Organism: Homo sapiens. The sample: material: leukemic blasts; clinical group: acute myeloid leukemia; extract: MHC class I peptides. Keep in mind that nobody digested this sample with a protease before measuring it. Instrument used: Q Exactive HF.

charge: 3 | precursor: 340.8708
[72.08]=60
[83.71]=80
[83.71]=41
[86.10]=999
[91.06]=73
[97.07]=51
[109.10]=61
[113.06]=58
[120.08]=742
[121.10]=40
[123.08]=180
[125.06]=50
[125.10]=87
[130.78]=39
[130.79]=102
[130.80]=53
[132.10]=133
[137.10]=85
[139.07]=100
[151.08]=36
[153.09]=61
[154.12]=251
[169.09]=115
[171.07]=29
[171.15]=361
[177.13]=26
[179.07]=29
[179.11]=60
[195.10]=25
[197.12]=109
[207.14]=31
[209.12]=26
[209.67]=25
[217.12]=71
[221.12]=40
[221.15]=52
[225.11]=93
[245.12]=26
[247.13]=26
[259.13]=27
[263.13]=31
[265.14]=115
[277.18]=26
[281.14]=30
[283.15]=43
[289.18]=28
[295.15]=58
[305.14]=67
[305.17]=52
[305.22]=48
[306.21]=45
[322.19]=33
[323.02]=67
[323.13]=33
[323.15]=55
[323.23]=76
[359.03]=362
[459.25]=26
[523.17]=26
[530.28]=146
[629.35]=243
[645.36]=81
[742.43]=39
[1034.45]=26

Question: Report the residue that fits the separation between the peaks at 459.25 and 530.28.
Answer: Observed 71.03, residue mass 71.04, matched to alanine (A).

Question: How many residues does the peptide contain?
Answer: 9 amino acid residues.

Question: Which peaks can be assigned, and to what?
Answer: 132.10 = y1, 322.19 = b3, 459.25 = b4, 530.28 = b5, 629.35 = b6, 742.43 = b7, 72.08 = imm. V, 86.10 = imm. L/I, 120.08 = imm. F

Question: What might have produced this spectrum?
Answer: ALHHAVIFL - 0.99

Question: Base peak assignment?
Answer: Ion: imm. L/I. m/z: 86.10. Corresponds to the immonium ion of leucine or isoleucine.

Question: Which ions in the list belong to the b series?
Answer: b3, b4, b5, b6 and b7.